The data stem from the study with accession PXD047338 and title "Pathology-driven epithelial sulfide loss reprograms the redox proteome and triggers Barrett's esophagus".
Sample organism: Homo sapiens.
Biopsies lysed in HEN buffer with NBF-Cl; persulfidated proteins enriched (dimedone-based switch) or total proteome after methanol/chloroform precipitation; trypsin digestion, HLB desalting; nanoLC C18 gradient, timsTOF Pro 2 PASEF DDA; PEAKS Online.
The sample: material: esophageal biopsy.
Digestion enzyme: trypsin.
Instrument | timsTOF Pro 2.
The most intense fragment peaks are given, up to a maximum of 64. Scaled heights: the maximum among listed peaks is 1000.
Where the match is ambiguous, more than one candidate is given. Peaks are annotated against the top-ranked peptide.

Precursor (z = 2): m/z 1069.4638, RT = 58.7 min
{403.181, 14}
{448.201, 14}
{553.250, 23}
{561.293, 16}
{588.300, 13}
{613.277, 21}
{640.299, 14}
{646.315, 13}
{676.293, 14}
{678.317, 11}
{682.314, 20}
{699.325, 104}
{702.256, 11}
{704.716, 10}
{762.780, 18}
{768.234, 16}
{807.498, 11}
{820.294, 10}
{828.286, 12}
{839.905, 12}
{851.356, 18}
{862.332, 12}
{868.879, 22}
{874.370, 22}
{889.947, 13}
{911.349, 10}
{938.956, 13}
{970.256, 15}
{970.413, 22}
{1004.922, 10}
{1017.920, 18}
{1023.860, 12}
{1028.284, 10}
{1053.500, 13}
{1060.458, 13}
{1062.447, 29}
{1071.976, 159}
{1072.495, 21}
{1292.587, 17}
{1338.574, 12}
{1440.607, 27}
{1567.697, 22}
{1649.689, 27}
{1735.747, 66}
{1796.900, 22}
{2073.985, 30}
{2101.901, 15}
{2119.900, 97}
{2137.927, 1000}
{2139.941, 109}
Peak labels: [(561.293, "y5"), (1735.747, "y15"), (403.181, "b4"), (699.325, "b7 +PAQ"), (553.250, "b6-H2O"), (682.314, "b7-NH3"), (1060.458, "parent-H2O(2+)"), (2137.927, "parent")]
Interpretation: LSSDPAQPM[+15.9949]DENEFIDASR 60%; or none of these 40%
Measured neutral mass: 2136.913 Da